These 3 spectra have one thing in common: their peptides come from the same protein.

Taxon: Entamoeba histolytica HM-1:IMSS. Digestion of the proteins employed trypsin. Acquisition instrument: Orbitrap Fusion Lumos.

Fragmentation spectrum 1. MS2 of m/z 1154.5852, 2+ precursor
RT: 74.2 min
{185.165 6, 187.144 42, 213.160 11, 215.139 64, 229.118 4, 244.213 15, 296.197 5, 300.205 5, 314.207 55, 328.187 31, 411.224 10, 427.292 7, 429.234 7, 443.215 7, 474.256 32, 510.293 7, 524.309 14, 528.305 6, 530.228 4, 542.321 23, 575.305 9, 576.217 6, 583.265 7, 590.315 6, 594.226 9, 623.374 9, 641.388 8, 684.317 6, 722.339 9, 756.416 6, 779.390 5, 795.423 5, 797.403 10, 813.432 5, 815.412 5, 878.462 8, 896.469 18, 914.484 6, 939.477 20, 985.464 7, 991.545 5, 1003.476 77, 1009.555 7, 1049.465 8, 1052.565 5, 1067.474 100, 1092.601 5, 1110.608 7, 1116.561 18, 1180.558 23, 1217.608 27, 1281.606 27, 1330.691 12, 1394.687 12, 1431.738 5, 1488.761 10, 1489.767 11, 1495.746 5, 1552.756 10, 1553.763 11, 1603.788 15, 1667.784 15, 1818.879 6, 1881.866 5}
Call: TIVLDVDGTLTLPTM[Oxidation]M[Oxidation]TPTEK
P(correct): 0.99
Fragment ions:
- y9, 1067.474
- y9-CH4SO, 1003.476
- b2, 215.139
- b3, 314.207
- a2, 187.144
- y4, 474.256
- int. VLD, 328.187
- y11-CH4SO, 1217.608
- y11, 1281.606
- y10, 1180.558
- b5, 542.321
- y10-CH4SO, 1116.561
- b9-H2O, 896.469
- y15-CH4SO, 1603.788
- y15, 1667.784
- b5-H2O, 524.309
- y12-CH4SO, 1330.691
- y12, 1394.687
- int. IV, 213.160
- y14 iso1, 1553.763
- y14-CH4SO iso1, 1489.767
- y14-CH4SO, 1488.761
- y14, 1552.756
- int. PTM[Oxidation]M[Oxidation]T, 594.226
- b6-H2O, 623.374
- y6, 722.339
- y5, 575.305
- y9-H2O, 1049.465
- b6, 641.388
- b10-H2O, 1009.555
- int. LDVD, 443.215
- b11-H2O, 1110.608
- b4, 427.292
- int. IV-CO, 185.165
- b9, 914.484
- b7, 756.416
- b3-H2O, 296.197
- y13, 1495.746
- b8, 813.432
- y17, 1881.866
- y13-CH4SO, 1431.738
- b8-H2O, 795.423
- int. LD, 229.118

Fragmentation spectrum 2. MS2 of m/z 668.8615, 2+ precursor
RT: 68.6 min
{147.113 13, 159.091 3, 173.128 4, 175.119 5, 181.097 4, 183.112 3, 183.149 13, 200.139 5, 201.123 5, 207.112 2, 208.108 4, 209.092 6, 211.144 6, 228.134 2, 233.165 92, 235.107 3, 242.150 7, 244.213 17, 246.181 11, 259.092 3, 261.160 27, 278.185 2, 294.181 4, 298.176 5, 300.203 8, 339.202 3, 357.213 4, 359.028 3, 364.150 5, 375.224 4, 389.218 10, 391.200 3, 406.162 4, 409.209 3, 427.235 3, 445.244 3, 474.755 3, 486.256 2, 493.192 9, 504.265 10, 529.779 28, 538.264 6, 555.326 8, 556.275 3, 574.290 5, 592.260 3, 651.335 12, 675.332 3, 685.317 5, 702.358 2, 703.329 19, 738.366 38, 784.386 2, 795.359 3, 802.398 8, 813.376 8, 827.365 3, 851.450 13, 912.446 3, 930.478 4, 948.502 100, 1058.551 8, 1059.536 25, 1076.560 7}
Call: FIQPISFEEVK
P(correct): 0.99
Fragment ions:
- y8, 948.502
- a2, 233.165
- y6, 738.366
- y9-H2O++, 529.779
- b2, 261.160
- y9-NH3, 1059.536
- int. PISFEE, 703.329
- int. PI-CO, 183.149
- y7, 851.450
- y1, 147.113
- y5, 651.335
- y2, 246.181
- y4, 504.265
- b3, 389.218
- int. SFEE, 493.192
- y9-H2O, 1058.551
- int. IQ, 242.150
- y9, 1076.560
- int. PI, 211.144
- int. PISFE, 574.290
- int. IS, 201.123
- int. PIS, 298.176
- int. SFE, 364.150
- y3, 375.224
- y3-H2O, 357.213
- int. FEE, 406.162
- int. IS-CO, 173.128
- int. EE, 259.092
- int. SF, 235.107
- y8++, 474.755
- int. IQP, 339.202
- int. IS-H2O, 183.112
- int. PISF, 445.244
- int. SF-CO, 207.112
- y4-H2O, 486.256

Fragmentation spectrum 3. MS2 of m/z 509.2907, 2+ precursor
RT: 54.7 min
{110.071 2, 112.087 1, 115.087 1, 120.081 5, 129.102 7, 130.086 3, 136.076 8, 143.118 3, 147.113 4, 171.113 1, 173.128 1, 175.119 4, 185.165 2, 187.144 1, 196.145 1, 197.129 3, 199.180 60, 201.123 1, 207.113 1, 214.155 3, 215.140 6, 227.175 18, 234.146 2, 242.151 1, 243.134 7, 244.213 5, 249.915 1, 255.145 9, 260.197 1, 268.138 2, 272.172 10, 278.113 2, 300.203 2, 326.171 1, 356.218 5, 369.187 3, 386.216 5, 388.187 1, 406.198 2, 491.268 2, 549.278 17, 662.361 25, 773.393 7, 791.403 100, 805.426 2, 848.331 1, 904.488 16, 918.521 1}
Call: IIELYNPR
P(correct): 0.99
Fragment ions:
- y6, 791.403
- a2, 199.180
- y5, 662.361
- b2, 227.175
- y4, 549.278
- y7, 904.488
- y2, 272.172
- y2-NH3, 255.145
- immonium Y, 136.076
- int. IE, 243.134
- y6-H2O, 773.393
- int. IE-CO, 215.140
- b3, 356.218
- y3, 386.216
- y1, 175.119
- y3-NH3, 369.187
- int. YN, 278.113
- int. ELY, 406.198
- int. ELY-H2O, 388.187
- immonium R-NH3, 112.087

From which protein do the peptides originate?
Haloacid dehalogenase-like hydrolase (EHI_151930, C4LSN2).

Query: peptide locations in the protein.
TIVLDVDGTLTLPTMMTPTEK (8-28), FIQPISFEEVK (161-171), IIELYNPR (215-222).

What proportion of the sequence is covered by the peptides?
Of 303 residues, they cover 40 (13%).